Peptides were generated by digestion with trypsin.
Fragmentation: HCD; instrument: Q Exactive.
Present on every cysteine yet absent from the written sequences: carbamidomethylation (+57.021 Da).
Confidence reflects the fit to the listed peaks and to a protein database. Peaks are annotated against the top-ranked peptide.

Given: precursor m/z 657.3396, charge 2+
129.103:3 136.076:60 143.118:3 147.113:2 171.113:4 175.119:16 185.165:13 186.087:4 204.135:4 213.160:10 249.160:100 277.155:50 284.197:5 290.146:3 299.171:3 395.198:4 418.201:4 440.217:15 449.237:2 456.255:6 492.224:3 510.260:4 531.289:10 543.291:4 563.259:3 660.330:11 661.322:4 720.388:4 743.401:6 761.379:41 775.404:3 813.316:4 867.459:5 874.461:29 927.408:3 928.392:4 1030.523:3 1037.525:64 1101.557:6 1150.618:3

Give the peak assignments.
Imm-Y: 136.076
y1: 175.119
a2: 249.160
b2: 277.155
y2: 290.146
y3: 418.201
b3: 440.217
y8-H2O++: 510.260
y4: 531.289
y5: 660.330
y6: 761.379
y7: 874.461
y8: 1037.525
y9: 1150.618

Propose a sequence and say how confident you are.
YIYLTELQDR, probability 0.99

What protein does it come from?
Malic enzyme (PSYICH_LOCUS2611, A0A9P0CCI7), residues 107 to 116.